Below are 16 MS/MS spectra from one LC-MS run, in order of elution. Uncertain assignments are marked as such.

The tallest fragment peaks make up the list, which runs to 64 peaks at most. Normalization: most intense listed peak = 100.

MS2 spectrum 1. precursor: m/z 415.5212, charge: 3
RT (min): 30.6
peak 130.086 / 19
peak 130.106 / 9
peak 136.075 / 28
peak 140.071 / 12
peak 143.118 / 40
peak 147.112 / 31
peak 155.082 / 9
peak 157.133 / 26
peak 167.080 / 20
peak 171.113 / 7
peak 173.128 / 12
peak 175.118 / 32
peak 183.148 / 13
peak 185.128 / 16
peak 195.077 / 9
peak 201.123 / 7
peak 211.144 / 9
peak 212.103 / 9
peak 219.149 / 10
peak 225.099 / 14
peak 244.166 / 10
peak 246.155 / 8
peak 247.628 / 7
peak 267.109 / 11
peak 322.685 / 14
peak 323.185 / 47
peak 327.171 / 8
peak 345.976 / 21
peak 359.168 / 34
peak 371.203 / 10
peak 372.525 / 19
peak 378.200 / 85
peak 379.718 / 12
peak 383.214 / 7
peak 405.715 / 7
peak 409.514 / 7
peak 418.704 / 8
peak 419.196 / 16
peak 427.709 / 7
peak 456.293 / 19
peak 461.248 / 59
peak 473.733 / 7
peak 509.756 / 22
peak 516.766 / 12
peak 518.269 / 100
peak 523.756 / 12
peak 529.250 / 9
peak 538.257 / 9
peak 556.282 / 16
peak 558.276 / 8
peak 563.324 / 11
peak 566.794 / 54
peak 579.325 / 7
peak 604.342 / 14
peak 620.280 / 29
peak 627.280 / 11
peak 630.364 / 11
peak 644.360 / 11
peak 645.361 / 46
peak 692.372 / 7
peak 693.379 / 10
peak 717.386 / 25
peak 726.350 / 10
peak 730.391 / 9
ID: QMMQVDEHAR - 0.75
Precursor neutral mass: 1243.542 Da
Peak labels: 175.118 (y1+), 419.196 (y7-NH3++), 627.280 (y5+), 726.350 (y6+), 418.704 (y7-H2O++), 246.155 (y2+), 383.214 (y3+), 247.628 (y4-H2O++), 409.514 (precursor-H2O+++), 427.709 (y7++)

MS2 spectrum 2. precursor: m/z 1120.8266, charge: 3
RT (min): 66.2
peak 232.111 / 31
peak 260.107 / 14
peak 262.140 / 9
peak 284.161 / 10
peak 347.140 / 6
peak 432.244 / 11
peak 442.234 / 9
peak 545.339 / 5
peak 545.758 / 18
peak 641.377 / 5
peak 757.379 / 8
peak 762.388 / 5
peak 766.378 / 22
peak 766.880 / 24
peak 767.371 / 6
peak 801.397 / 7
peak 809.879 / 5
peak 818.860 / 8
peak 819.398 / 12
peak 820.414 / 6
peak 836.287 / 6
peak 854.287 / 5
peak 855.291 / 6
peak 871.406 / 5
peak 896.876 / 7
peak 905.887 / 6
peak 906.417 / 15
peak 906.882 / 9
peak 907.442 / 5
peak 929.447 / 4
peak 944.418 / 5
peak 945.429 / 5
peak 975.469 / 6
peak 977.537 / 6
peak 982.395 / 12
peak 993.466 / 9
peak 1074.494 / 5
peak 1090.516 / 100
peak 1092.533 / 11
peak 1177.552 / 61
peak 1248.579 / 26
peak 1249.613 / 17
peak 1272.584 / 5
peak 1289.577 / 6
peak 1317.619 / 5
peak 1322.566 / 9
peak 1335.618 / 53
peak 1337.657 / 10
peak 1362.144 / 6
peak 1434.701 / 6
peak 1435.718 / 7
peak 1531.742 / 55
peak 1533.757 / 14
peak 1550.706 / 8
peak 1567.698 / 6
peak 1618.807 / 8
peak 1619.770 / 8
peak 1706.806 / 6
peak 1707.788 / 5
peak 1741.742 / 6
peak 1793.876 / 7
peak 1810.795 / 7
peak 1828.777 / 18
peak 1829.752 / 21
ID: C[+57.0215]VSC[+57.0215]MSEKPGSVSASSSSPVSASPSSGGC[+57.0215]LGLDK at M+1 - 0.99
Monoisotopic mass: 3358.4785 Da
Precursor neutral mass: 3359.458 Da (M+1 peak)
Peak labels: 1090.516 (y11+), 1177.552 (y12+), 1531.742 (y16+), 1335.618 (y14+), 232.111 (a2+), 1248.579 (y13+), 766.880 (y16++ 13C), 766.378 (y16++), 1828.777 (b18+), 545.758 (y11++), 260.107 (b2+), 982.395 (b8+), 819.398 (y8+), 432.244 (y4+), 284.161 (internal SPV), 993.466 (y10+), 262.140 (y2+), 1322.566 (b12+), 442.234 (internal SEKP), 1550.706 (y32++), 757.379 (y16-H2O++), 801.397 (y8-H2O+), 1741.742 (b17+), 905.887 (b18-H2O++), 855.291 (b7+ 13C), 1434.701 (y15+), 836.287 (b7-H2O+), 347.140 (b3+), 975.469 (y10-H2O+), 854.287 (b7+), 1317.619 (y14-H2O+), 809.879 (y17++), 762.388 (y7+), 545.339 (y5+)

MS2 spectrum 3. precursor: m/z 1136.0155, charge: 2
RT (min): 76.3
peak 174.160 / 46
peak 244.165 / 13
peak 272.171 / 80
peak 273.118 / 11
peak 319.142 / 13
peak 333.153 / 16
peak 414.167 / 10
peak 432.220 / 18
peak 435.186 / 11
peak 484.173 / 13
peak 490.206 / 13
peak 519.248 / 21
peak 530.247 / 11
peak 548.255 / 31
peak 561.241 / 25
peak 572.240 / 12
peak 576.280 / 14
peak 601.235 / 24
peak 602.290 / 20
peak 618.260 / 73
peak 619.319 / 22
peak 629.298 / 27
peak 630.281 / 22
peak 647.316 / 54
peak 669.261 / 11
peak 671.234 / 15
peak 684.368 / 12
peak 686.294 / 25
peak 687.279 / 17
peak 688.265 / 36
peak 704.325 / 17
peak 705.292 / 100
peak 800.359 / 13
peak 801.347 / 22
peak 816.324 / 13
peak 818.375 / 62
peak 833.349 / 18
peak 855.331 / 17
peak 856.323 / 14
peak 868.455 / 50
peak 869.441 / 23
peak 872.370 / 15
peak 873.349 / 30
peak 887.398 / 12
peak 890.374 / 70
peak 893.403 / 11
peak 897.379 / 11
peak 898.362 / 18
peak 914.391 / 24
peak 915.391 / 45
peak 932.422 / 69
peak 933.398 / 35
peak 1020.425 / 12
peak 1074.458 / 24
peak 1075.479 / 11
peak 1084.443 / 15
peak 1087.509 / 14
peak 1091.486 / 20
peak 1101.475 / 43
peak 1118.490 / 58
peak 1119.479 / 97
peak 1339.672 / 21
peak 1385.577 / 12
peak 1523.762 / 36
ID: AHNLQDGQISDTGDLGEDIASN at M+1 - 0.60
Precursor neutral mass: 2270.016 Da (M+1 peak)
Peak labels: 705.292 (y7+), 818.375 (y8+), 915.391 (y9-H2O+), 688.265 (y7-NH3+), 933.398 (y9+), 801.347 (y8-NH3+), 687.279 (y7-H2O+), 800.359 (y8-H2O+), 273.118 (y3-H2O+)

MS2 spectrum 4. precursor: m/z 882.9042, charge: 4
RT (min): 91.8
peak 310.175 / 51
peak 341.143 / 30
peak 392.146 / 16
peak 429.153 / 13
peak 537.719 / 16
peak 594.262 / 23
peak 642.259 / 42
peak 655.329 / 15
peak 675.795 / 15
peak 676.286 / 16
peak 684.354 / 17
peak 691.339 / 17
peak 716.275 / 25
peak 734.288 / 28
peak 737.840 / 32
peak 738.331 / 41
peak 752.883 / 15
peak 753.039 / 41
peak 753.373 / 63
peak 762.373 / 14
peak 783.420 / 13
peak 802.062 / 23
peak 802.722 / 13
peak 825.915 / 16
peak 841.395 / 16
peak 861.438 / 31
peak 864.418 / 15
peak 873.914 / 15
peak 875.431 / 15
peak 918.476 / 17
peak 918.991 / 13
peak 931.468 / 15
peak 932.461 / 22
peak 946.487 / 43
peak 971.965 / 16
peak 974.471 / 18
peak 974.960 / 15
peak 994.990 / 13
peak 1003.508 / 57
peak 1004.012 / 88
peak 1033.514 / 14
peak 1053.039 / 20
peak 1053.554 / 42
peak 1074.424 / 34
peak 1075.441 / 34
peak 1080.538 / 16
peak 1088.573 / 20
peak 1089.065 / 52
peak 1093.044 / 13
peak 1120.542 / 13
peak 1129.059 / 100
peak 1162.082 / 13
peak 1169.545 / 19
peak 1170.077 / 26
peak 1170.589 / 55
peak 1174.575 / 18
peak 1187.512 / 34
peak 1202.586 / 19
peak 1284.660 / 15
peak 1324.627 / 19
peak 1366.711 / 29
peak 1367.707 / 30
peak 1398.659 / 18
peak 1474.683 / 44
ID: SIDDTSNFDEFPESDILKPTVTSNHPESDYK at M+1 - 0.45; alternatively SIDDTSN[+0.9840]FDEFPESDILKPTVTSNHPESDYK - 0.15
The extra dalton could be deamidation or an isotope peak.
Precursor neutral mass: 3527.588 Da (M+1 peak)
Peak labels, taking the likeliest candidate: 1129.059 (y20++), 753.373 (y20+++ 13C), 310.175 (y2+), 1474.683 (y13+), 753.039 (y20+++), 738.331 (y6+), 737.840 (y13++), 716.275 (b7-NH3+), 802.062 (y21+++), 1202.586 (y21++), 1324.627 (y23++), 1080.538 (y19++), 392.146 (internal FDE), 655.329 (internal PESDIL), 1120.542 (y20-NH3++)

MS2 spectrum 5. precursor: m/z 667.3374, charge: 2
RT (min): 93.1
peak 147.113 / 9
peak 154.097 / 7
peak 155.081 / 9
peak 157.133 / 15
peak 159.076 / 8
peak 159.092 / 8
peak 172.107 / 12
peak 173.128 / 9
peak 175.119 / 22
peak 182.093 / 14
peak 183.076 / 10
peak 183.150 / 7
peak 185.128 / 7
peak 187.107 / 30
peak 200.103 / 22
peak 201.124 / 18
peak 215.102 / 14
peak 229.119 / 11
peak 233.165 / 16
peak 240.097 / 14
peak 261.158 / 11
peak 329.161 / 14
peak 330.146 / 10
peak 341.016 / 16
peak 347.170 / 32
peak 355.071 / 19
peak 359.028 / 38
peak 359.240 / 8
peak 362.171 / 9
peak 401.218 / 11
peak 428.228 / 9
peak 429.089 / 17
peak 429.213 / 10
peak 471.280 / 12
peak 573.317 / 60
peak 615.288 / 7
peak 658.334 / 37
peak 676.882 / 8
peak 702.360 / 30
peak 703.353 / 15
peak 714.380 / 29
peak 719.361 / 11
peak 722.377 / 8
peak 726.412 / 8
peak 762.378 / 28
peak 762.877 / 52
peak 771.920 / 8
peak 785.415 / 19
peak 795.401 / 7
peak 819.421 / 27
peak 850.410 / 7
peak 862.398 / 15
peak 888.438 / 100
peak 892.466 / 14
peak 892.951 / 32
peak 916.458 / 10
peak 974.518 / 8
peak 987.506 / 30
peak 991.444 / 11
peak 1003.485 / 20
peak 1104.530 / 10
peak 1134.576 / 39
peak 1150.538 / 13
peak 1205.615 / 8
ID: QAFVWEPAMVR - 0.99
Monoisotopic mass: 1332.6649 Da
Precursor mass error: -3.5 ppm
Precursor neutral mass: 1332.660 Da
Peak labels: 888.438 (y7+), 573.317 (y5+), 1134.576 (y9+), 658.334 (precursor-H2O++), 347.170 (b3+), 702.360 (y6+), 987.506 (y8+), 200.103 (b2+), 175.119 (y1+), 182.093 (b2-H2O+), 329.161 (b3-H2O+), 172.107 (a2+), 330.146 (b3-NH3+), 429.213 (b4-NH3+), 183.076 (b2-NH3+), 428.228 (b4-H2O+), 159.092 (W immonium), 1205.615 (y10+), 615.288 (b5-NH3+)

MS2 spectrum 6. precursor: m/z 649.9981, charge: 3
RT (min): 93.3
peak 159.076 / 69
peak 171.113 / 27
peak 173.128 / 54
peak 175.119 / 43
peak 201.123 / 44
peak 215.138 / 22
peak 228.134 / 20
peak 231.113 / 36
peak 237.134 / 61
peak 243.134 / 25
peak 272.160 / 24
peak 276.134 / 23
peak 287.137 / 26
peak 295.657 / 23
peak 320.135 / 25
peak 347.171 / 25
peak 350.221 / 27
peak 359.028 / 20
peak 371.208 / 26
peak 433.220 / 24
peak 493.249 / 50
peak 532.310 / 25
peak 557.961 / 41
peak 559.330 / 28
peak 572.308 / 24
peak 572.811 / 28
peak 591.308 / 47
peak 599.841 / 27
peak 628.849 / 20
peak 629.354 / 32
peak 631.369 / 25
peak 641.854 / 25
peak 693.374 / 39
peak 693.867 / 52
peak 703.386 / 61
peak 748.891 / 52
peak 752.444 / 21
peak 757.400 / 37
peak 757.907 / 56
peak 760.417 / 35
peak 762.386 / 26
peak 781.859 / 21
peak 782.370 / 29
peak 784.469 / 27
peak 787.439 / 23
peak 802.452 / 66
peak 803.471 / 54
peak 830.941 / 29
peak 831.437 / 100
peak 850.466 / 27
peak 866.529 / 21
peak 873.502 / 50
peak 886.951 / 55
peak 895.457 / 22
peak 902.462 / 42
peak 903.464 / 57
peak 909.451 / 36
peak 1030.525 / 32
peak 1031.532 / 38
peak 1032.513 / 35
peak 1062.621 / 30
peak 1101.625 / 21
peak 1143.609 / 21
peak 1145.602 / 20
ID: SAQFQELLQDLDKQQR at M+1 - 0.75; alternatively SAQ[+0.9840]FQELLQDLDKQQR - 0.10
Precursor neutral mass: 1946.972 Da (M+1 peak)
Peak labels, taking the likeliest candidate: 831.437 (y13++ 13C), 159.076 (b2+), 903.464 (y7+ 13C), 757.907 (y12++ 13C), 886.951 (b15++), 748.891 (y12-NH3++), 175.119 (y1+), 902.462 (y7+), 693.374 (y11++), 1031.532 (y8+ 13C), 757.400 (y12++), 1030.525 (y8+), 629.354 (y10++ 13C), 830.941 (y13++), 559.330 (y4+), 572.811 (y9++ 13C), 287.137 (b3+), 347.171 (internal AQF), 572.308 (y9++), 787.439 (y6+), 1143.609 (y9+), 628.849 (y10++)

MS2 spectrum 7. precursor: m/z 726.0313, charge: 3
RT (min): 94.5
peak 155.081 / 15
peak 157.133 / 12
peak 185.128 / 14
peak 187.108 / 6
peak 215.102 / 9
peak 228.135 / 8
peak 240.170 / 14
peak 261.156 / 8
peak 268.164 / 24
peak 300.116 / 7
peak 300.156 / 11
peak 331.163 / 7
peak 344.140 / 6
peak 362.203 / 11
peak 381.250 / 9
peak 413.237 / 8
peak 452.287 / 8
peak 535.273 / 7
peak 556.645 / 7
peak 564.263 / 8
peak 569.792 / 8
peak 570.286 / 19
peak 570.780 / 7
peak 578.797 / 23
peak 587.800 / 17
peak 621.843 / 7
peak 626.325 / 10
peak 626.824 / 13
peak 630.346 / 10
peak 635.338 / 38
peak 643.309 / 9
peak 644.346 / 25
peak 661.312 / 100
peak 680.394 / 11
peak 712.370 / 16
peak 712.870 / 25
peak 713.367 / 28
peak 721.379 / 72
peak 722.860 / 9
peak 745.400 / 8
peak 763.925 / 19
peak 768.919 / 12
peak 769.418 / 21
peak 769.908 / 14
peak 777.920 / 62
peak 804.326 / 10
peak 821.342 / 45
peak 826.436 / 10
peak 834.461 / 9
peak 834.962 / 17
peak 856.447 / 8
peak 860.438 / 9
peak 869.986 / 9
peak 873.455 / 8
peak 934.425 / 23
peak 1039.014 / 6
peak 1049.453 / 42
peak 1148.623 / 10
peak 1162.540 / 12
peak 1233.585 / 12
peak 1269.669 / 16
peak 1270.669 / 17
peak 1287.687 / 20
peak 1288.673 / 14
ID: VSITEAMHRNLVDNITGQR and a sodium ion in place of a proton (+21.982 Da), position not fixed by the fragments - 0.35
Precursor neutral mass: 2175.072 Da
Peak labels: 570.286 (b10++), 626.824 (b11++), 722.860 (y12++), 187.108 (b2+), 1039.014 (y18++)

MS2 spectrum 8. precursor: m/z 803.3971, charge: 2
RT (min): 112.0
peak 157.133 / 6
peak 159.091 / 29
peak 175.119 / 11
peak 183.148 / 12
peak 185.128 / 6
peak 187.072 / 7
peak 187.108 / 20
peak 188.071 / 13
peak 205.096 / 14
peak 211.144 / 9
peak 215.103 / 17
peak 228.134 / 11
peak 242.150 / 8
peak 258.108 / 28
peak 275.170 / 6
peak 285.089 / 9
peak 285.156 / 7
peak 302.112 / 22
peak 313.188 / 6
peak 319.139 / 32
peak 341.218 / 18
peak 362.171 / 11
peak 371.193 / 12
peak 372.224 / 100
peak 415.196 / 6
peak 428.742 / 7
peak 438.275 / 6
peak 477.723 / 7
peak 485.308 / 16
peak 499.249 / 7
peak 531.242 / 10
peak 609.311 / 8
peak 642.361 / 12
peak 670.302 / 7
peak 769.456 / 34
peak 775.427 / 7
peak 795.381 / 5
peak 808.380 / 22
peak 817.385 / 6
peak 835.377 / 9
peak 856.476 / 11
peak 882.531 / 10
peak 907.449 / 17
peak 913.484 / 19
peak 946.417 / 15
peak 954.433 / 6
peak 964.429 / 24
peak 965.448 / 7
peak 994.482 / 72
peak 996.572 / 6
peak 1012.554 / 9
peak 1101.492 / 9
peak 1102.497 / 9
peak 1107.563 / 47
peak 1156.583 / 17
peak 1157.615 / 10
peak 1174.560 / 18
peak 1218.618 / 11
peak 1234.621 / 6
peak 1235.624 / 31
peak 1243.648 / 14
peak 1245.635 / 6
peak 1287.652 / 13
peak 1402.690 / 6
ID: DVFSC[+57.0215]NIGNLLPGAK at M+1 - 0.65; alternatively DVFSC[+57.0215]N[+0.9840]IGNLLPGAK - 0.25
The extra dalton could be deamidation or an isotope peak.
Precursor neutral mass: 1604.780 Da (M+1 peak)
Peak labels, taking the likeliest candidate: 372.224 (y4+), 769.456 (y8+), 187.108 (a2+), 341.218 (internal NLL), 215.103 (b2+), 485.308 (y5+), 1243.648 (y12+), 362.171 (b3+), 882.531 (y9+), 1102.497 (b10-H2O+), 285.156 (internal NIG), 275.170 (y3+), 996.572 (y10+)

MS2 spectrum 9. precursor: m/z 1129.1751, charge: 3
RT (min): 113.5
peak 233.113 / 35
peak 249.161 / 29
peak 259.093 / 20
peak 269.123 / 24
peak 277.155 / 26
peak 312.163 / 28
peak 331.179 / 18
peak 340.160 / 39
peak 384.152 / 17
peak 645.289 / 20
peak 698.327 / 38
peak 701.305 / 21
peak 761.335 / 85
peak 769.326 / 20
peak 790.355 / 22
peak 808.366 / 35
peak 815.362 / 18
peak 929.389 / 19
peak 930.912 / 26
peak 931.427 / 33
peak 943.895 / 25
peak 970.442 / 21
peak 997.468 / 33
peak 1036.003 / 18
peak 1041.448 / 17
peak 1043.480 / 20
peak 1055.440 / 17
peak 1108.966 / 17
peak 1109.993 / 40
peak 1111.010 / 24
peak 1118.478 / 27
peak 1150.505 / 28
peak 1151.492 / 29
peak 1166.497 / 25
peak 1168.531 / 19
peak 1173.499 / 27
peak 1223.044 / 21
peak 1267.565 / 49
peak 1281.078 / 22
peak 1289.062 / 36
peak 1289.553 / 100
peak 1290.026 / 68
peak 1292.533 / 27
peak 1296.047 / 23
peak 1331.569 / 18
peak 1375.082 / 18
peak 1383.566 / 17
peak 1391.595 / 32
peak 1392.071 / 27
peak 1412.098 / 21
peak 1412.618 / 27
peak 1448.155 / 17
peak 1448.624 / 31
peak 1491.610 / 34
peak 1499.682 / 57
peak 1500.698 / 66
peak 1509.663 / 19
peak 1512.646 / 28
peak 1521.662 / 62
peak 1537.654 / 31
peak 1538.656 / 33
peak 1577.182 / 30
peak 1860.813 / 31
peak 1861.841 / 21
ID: no confident match
Precursor neutral mass: 3384.503 Da

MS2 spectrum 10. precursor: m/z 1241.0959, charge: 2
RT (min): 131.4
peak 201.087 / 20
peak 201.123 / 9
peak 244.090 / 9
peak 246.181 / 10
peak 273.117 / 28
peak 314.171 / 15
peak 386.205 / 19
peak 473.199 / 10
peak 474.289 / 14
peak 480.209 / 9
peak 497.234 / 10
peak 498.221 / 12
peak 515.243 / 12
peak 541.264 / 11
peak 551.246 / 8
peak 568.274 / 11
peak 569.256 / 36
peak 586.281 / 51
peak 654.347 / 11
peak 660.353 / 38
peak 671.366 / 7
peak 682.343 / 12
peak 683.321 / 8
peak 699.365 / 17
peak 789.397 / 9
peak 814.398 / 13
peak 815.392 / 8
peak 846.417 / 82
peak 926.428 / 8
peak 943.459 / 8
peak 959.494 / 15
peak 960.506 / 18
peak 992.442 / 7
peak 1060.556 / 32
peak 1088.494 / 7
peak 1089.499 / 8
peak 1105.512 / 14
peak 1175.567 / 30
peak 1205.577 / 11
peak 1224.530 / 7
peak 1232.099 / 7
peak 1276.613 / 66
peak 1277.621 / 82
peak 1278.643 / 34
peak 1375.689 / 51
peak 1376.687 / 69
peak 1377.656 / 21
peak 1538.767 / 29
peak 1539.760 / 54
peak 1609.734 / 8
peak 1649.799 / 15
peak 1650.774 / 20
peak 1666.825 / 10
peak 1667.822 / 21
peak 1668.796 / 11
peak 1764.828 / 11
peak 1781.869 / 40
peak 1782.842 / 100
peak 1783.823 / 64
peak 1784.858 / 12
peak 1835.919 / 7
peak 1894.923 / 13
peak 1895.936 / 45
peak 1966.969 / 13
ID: AEISNAIDQYVTDTIGEGEDLVK at M+1 - 0.40; alternatively AEISNAIDQ[+0.9840]YVTDTIGEGEDLVK - 0.15
The extra dalton could be deamidation or an isotope peak.
Precursor neutral mass: 2480.177 Da (M+1 peak)
Peak labels, taking the likeliest candidate: 846.417 (y8+), 1277.621 (y12+ 13C), 1376.687 (y13+ 13C), 1276.613 (y12+), 1539.760 (y14+ 13C), 586.281 (b6+), 1375.689 (y13+), 1895.936 (y17+ 13C), 1781.869 (y16+), 660.353 (y6+), 569.256 (b6-NH3+), 1060.556 (y10+), 1175.567 (y11+), 1538.767 (y14+), 273.117 (internal SNA), 1667.822 (y15+ 13C), 201.087 (b2+), 386.205 (internal ISNA), 699.365 (b7+), 959.494 (y9+), 1649.799 (y15-NH3+), 314.171 (b3+), 1105.512 (b10+), 474.289 (y4+), 1894.923 (y17+), 814.398 (b8+), 682.343 (b7-NH3+), 498.221 (b5-NH3+), 515.243 (b5+), 568.274 (b6-H2O+), 1764.828 (y16-NH3+), 497.234 (b5-H2O+), 246.181 (y2+), 1666.825 (y15+), 789.397 (y7+), 201.123 (internal IS), 244.090 (internal DQ), 1089.499 (b10-NH3+ 13C), 1232.099 (precursor-NH3++), 1088.494 (b10-NH3+), 671.366 (a7+)

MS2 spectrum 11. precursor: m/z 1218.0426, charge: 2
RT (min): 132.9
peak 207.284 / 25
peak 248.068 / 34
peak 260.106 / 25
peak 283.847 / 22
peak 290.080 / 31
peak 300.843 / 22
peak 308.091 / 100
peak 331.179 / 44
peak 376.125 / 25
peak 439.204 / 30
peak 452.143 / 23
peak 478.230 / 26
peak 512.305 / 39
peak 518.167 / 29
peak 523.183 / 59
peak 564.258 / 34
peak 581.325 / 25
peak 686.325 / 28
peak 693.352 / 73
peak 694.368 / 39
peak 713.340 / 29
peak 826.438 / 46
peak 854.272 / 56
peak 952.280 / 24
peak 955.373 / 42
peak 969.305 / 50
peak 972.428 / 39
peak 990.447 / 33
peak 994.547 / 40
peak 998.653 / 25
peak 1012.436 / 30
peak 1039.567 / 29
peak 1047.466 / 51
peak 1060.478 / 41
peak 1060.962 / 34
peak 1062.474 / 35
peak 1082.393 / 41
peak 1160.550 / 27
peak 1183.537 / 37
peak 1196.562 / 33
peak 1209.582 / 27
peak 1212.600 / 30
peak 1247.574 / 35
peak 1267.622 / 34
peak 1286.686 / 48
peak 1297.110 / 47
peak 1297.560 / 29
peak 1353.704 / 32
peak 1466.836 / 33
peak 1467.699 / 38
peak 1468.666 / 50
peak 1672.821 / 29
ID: GAWPSTLLSVQNVIDC[+57.0215]GNAGSC[+57.0215]E - 0.90
Monoisotopic mass: 2434.0893 Da
Precursor mass error: -7.7 ppm
From protein: Cathepsin Z (ctsz, Q9EPP7)
Precursor neutral mass: 2434.071 Da
Peak labels: 308.091 (y2+), 523.183 (y5+), 854.272 (y8+), 969.305 (y9+), 826.438 (b8+), 1082.393 (y10+), 994.547 (b10-H2O+), 512.305 (internal PSTLL), 1353.704 (b13+), 290.080 (y2-H2O+), 952.280 (y9-NH3+), 452.143 (y4+)

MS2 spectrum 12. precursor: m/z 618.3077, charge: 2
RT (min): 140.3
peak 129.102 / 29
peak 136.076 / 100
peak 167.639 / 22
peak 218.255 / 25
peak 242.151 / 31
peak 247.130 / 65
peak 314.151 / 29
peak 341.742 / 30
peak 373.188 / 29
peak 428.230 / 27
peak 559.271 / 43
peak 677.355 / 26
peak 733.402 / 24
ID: QLWMPFSVLD - 0.85
Monoisotopic mass: 1234.6056 Da
Precursor mass error: -3.9 ppm
Precursor neutral mass: 1234.601 Da
Peak labels: 247.130 (y2+), 559.271 (b4+), 242.151 (b2+), 428.230 (b3+), 677.355 (y6+)

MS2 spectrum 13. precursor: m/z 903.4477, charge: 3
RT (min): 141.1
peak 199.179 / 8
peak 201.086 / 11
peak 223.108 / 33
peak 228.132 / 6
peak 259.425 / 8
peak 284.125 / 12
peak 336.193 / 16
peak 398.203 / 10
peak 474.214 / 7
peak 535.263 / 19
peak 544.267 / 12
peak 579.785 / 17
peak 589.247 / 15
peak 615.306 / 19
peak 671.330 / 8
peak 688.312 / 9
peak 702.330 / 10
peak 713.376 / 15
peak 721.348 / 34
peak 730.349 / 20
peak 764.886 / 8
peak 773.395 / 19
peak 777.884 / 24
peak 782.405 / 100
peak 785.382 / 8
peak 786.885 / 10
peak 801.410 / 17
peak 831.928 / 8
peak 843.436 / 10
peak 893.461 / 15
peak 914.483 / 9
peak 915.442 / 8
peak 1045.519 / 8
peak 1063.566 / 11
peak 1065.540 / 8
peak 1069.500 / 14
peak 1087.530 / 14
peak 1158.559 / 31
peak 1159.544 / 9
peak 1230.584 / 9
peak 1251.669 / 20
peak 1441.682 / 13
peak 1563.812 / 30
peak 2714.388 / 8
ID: TGPAATTLSDTAAAETLIDSSEVAVIGF - 0.90
Monoisotopic mass: 2707.3440 Da
Precursor mass error: -8.4 ppm
Precursor neutral mass: 2707.321 Da
Peak labels: 782.405 (b9-H2O+), 223.108 (y2+), 1158.559 (b13+), 336.193 (y3+), 713.376 (b8+), 1069.500 (b12-H2O+), 1087.530 (b12+), 1441.682 (b16-H2O+), 398.203 (b5+), 915.442 (b10+), 228.132 (a3+)

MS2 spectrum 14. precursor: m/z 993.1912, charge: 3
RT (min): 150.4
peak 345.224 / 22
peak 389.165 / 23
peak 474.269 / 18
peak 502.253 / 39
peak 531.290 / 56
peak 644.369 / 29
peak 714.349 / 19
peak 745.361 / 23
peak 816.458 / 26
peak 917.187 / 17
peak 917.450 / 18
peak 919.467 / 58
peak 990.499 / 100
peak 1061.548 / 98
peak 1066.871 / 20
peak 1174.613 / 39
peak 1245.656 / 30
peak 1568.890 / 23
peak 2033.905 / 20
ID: SATEIIGSFLDSTSPLLAIAACTALGEIGR - 0.90
Monoisotopic mass: 2976.5478 Da
Precursor mass error: +1.3 ppm
From protein: Proteasome adapter and scaffold protein ECM29 (Ecpas, A0A9J7JAL6)
Precursor neutral mass: 2976.552 Da
Peak labels: 990.499 (y10+), 1061.548 (y11+), 919.467 (y9+), 531.290 (y5+), 1174.613 (y12+), 502.253 (b5+), 1245.656 (y13+), 644.369 (y6+), 816.458 (y8+), 389.165 (b4+), 1568.890 (y16+), 345.224 (y3+), 474.269 (y4+)

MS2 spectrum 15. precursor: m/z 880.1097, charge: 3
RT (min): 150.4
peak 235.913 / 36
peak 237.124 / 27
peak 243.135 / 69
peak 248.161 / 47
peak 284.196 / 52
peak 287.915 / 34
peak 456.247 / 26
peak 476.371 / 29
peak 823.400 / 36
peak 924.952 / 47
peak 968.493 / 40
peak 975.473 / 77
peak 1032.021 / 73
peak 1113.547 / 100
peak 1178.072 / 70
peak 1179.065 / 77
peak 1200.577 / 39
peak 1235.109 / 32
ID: GILEYLTVAEVVETMEDLVTYTK with a sodium ion in place of a proton (+21.982 Da); the site is not settled - 0.40
Precursor neutral mass: 2637.307 Da
Peak labels: 1113.547 (y19++), 975.473 (y17++), 1032.021 (y18++), 1178.072 (y20++), 243.135 (internal LE), 284.196 (b3+), 924.952 (y16++), 248.161 (y2+), 968.493 (y8+), 1200.577 (y10+)

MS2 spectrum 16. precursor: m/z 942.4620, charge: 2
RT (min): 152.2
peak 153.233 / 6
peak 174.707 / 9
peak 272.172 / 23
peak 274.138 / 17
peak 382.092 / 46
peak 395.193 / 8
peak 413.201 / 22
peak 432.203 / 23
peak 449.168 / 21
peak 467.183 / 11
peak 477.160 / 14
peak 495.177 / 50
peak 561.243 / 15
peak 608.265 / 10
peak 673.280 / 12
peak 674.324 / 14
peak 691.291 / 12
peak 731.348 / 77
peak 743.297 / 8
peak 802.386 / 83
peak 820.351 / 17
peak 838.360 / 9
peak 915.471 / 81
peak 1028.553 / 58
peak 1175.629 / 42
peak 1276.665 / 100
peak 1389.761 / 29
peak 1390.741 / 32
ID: ETC[+47.9847]LITFLLAGIEC[+57.0215]PR - 0.85
Monoisotopic mass: 1882.9169 Da
Precursor mass error: -3.9 ppm
Precursor neutral mass: 1882.909 Da
Peak labels: 1276.665 (y11+), 802.386 (y7+), 915.471 (y8+), 731.348 (y6+), 1028.553 (y9+), 495.177 (b4+), 382.092 (b3+), 1175.629 (y10+), 1389.761 (y12+), 272.172 (y2+), 432.203 (y3+), 561.243 (y4+), 477.160 (b4-H2O+), 674.324 (y5+), 691.291 (b6-H2O+), 467.183 (a4+), 608.265 (b5+), 838.360 (b7-H2O+)

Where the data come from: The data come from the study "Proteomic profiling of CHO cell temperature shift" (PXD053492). The sample derives from Cricetulus griseus. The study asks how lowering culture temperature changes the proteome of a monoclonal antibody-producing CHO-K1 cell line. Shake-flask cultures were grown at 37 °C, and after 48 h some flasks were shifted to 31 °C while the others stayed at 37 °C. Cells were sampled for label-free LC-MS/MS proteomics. Digest: trypsin. Spectra were recorded on Orbitrap Eclipse using HCD fragmentation.